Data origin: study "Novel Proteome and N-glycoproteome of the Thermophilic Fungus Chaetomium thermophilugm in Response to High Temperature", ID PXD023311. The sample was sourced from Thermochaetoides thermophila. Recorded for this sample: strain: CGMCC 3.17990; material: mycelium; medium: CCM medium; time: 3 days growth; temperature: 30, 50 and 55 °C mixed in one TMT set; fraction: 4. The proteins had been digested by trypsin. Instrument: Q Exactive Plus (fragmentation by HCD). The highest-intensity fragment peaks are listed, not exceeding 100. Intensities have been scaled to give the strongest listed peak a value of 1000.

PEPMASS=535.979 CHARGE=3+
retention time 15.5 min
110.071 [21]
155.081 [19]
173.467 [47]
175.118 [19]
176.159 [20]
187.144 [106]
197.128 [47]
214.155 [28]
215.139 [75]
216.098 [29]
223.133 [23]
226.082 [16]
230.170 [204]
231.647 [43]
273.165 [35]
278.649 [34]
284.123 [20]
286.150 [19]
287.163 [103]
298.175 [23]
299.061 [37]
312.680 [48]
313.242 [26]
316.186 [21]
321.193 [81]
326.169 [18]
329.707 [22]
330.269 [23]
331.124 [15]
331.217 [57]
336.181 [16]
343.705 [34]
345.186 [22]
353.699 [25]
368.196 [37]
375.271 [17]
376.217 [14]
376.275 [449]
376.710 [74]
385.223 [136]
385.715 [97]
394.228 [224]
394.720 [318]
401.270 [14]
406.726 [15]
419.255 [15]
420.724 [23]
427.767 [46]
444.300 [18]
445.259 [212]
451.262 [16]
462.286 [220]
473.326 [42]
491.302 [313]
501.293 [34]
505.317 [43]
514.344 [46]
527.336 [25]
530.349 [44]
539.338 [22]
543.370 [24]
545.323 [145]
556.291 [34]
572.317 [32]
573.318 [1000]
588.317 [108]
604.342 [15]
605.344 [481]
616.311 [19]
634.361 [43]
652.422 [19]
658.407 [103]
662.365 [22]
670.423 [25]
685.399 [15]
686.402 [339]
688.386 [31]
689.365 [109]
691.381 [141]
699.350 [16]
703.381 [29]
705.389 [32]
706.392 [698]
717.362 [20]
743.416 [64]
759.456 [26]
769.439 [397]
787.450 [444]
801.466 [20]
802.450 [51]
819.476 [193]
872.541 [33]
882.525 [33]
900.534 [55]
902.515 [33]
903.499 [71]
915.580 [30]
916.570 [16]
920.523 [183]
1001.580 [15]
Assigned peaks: 187.144 -> internal-IT-CO | 197.128 -> internal-IT-H2O | 215.139 -> internal-IT | 216.098 -> internal-TN | 230.170 -> tag ion | 298.175 -> internal-TIT-H2O | 316.186 -> internal-TIT | 331.124 -> internal-TND | 331.217 -> b1 | 345.186 -> y4-NH3++ | 353.699 -> y4++ | 376.275 -> y1 | 445.259 -> b2 | 491.302 -> y2 | 545.323 -> a3 | 556.291 -> b3-NH3 | 573.318 -> b3 | 588.317 -> y3-NH3 | 605.344 -> y3 | 658.407 -> a4 | 686.402 -> b4 | 688.386 -> y4-H2O | 689.365 -> y4-NH3 | 706.392 -> y4 | 759.456 -> a5 | 769.439 -> b5-H2O | 787.450 -> b5 | 801.466 -> y5-H2O | 802.450 -> y5-NH3 | 819.476 -> y5 | 872.541 -> a6 | 882.525 -> b6-H2O | 900.534 -> b6 | 902.515 -> y6-H2O | 903.499 -> y6-NH3 | 920.523 -> y6 | 1001.580 -> b7
ID: (tmt)-TNQITITNDK(tmt) (prob. 0.99)
PTMs: a TMT 6/10/11-plex tag on the N-terminus and a TMT 6/10/11-plex tag on K10; Monoisotopic mass: 1604.9139 Da; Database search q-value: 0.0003